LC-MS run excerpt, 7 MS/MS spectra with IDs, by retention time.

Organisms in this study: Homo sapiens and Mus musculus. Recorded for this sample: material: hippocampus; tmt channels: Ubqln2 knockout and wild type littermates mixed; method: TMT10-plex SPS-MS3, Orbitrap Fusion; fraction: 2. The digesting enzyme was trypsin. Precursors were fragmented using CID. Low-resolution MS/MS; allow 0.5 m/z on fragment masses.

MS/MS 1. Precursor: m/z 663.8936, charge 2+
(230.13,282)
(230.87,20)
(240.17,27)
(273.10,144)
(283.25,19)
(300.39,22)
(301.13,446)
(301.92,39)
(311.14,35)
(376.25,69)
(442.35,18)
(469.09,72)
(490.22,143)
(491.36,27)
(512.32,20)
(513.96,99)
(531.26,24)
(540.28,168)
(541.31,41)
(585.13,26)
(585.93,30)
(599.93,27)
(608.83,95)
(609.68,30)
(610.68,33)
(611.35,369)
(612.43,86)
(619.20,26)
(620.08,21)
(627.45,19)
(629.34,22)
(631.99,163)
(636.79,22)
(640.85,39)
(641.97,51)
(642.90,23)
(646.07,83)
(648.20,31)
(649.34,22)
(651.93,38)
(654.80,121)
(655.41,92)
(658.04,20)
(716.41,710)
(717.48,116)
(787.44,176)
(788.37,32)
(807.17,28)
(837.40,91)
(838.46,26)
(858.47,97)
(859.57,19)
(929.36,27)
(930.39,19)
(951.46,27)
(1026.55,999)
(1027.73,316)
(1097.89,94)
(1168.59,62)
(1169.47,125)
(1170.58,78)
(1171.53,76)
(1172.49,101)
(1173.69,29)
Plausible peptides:
1. [+229.1629]-APAAAPENK[+229.1629] (secure)
Modified residues: a TMT 6/10/11-plex tag on the N-terminus and a TMT 6/10/11-plex tag on K9
Share of listed intensity explained: 67%
Backbone bonds with an ion: 7 of 8
Peaks accounted for: 376.25 (y1), 490.22 (y2), 619.20 (y3), 716.41 (y4), 787.44 (y5), 858.47 (y6), 1026.55 (y8), 513.96 (y8++), 301.13 (b1), 540.28 (b4), 611.35 (b5), 837.40 (b7), 951.46 (b8), 273.10 (a1), 654.80 (precursor-H2O++), 491.36 (y2 isotope), 541.31 (b4 isotope), 612.43 (b5 isotope), 717.48 (y4 isotope), 788.37 (y5 isotope), 838.46 (b7 isotope), 859.57 (y6 isotope), 1027.73 (y8 isotope)

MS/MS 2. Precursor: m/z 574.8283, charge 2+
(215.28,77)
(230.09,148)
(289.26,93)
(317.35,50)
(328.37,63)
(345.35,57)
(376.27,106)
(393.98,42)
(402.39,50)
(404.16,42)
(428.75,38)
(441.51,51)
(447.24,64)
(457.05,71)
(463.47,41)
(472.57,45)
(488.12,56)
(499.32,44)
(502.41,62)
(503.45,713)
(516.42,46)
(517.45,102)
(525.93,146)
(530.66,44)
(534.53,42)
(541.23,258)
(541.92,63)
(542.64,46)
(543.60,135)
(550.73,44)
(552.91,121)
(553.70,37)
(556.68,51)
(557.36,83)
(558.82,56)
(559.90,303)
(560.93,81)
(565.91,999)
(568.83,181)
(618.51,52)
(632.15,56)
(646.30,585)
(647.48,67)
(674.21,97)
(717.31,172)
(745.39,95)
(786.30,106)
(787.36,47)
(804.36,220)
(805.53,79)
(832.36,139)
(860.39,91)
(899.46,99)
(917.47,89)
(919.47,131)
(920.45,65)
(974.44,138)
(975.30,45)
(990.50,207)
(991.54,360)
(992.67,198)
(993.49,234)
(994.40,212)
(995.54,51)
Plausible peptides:
1. [+229.1629]-SSLEASLGR (secure)
Modified residues: a TMT 6/10/11-plex tag on the N-terminus
Share of listed intensity explained: 46%
Backbone bonds with an ion: 7 of 8
Peaks accounted for: 503.45 (y5), 745.39 (y7), 832.36 (y8), 404.16 (b2), 646.30 (b4), 717.31 (b5), 804.36 (b6), 917.47 (b7), 974.44 (b8), 499.32 (b3-H2O), 786.30 (b6-H2O), 899.46 (b7-H2O), 289.26 (a1), 376.27 (a2), 565.91 (precursor-H2O++), 647.48 (b4 isotope), 787.36 (b6-H2O isotope), 805.53 (b6 isotope), 975.30 (b8 isotope)

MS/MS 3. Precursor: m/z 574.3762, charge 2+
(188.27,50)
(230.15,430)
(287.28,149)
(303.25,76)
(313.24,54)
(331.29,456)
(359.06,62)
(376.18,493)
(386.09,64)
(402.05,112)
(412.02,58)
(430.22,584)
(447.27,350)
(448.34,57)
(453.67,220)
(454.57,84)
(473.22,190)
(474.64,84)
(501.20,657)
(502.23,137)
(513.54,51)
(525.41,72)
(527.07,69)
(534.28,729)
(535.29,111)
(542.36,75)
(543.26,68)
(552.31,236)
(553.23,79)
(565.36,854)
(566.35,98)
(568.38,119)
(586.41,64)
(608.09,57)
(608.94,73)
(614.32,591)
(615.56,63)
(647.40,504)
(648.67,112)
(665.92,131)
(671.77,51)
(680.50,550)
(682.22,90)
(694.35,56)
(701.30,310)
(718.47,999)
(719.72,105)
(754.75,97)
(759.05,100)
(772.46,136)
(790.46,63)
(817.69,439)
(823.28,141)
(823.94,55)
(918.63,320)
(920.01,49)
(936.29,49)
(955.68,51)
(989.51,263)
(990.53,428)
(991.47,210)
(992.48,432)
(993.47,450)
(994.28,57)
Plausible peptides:
1. [+229.1629]-TVALSAK[+229.1629] (secure)
Modified residues: a TMT 6/10/11-plex tag on the N-terminus and a TMT 6/10/11-plex tag on K7
Share of listed intensity explained: 52%
Backbone bonds with an ion: 6 of 6
Peaks accounted for: 376.18 (y1), 447.27 (y2), 534.28 (y3), 647.40 (y4), 718.47 (y5), 331.29 (b1), 430.22 (b2), 501.20 (b3), 614.32 (b4), 701.30 (b5), 772.46 (b6), 303.25 (a1), 473.22 (a3), 586.41 (a4), 565.36 (precursor-H2O++), 448.34 (y2 isotope), 502.23 (b3 isotope), 535.29 (y3 isotope)

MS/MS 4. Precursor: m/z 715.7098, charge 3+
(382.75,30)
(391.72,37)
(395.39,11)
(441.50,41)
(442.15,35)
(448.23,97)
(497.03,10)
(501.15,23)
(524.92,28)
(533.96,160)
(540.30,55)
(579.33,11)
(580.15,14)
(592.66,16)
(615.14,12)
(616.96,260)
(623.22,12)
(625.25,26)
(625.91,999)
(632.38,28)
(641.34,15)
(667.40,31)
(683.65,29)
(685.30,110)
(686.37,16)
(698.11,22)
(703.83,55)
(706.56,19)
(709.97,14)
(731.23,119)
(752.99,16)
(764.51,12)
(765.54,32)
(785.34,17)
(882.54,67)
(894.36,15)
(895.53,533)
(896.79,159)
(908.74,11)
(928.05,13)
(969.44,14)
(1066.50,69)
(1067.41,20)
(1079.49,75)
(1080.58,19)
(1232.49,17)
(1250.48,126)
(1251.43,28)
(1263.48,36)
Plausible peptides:
1. [+229.1629]-SPSPSPLPSPSPGSGPSAGPR (probable)
Modified residues: a TMT 6/10/11-plex tag on the N-terminus
Share of listed intensity explained: 80%
Backbone bonds with an ion: 6 of 20
Peaks accounted for: 882.54 (y10), 442.15 (y10++), 969.44 (y11), 1066.50 (y12), 533.96 (y12++), 1250.48 (y14), 625.91 (y14++), 731.23 (y16++), 501.15 (b3), 685.30 (b5), 895.53 (b7), 448.23 (b7++), 1079.49 (b9), 1263.48 (b11), 632.38 (b11++), 524.92 (y12-H2O++), 616.96 (y14-H2O++), 667.40 (b5-H2O), 686.37 (b5 isotope), 1067.41 (y12 isotope), 1080.58 (b9 isotope), 1251.43 (y14 isotope)

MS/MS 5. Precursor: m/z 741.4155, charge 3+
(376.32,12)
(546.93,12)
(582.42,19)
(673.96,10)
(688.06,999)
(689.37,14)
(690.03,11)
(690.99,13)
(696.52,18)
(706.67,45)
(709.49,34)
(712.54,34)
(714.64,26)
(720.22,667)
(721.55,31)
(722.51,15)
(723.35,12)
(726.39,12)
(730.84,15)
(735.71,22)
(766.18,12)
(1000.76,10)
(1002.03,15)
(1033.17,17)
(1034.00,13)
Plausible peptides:
1. [+229.1629]-GDEVM[+15.9949]VELAENGK[+229.1629]K[+229.1629] (probable)
Modified residues: a TMT 6/10/11-plex tag on the N-terminus, oxidation on M5, a TMT 6/10/11-plex tag on K13 and a TMT 6/10/11-plex tag on K14
Share of listed intensity explained: 2%
Backbone bonds with an ion: 0 of 13
Peaks accounted for: 714.64 (y9-H2O++), 735.71 (precursor-H2O+++)

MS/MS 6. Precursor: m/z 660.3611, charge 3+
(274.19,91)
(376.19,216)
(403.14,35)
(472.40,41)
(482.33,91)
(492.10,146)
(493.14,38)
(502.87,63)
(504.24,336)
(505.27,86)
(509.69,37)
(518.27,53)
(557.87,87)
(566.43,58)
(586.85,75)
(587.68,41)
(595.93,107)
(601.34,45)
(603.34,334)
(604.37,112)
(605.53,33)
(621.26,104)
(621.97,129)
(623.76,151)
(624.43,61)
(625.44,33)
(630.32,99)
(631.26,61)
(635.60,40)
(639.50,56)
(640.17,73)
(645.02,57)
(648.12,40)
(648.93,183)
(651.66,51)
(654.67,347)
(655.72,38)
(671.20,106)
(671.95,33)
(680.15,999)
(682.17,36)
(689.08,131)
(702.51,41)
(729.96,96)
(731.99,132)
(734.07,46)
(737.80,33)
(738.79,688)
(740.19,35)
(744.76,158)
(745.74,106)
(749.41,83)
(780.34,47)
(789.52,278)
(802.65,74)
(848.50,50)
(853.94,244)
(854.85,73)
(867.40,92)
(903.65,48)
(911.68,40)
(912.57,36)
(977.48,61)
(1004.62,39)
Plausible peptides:
1. [+229.1629]-ILDDSDSNTSVVQK[+229.1629] (probable)
Modified residues: a TMT 6/10/11-plex tag on the N-terminus and a TMT 6/10/11-plex tag on K14
Share of listed intensity explained: 52%
Backbone bonds with an ion: 6 of 13
Peaks accounted for: 376.19 (y1), 504.24 (y2), 603.34 (y3), 702.51 (y4), 789.52 (y5), 1004.62 (y7), 502.87 (y7++), 595.93 (b9++), 689.08 (b11++), 738.79 (b12++), 630.32 (b10-H2O++), 680.15 (b11-H2O++), 654.67 (precursor-H2O+++), 505.27 (y2 isotope), 604.37 (y3 isotope)

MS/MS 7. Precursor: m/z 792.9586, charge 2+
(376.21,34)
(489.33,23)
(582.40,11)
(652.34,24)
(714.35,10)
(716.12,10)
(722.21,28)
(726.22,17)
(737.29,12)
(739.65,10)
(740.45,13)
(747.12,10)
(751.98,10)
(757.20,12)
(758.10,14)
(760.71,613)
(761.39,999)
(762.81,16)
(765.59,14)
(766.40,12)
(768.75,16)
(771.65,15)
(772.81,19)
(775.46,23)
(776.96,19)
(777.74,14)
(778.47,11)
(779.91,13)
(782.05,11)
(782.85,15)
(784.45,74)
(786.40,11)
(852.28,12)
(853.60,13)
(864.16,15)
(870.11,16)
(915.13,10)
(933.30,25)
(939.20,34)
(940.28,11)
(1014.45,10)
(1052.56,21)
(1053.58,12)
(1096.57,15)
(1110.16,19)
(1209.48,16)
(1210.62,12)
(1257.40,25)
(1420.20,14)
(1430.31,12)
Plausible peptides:
1. [+229.1629]-GM[+15.9949]VLSAEYIK[+229.1629] (probable)
Modified residues: a TMT 6/10/11-plex tag on the N-terminus, oxidation on M2 and a TMT 6/10/11-plex tag on K10
Share of listed intensity explained: 6%
Backbone bonds with an ion: 4 of 9
Peaks accounted for: 376.21 (y1), 489.33 (y2), 652.34 (y3), 1052.56 (y7), 933.30 (b7), 1053.58 (y7 isotope)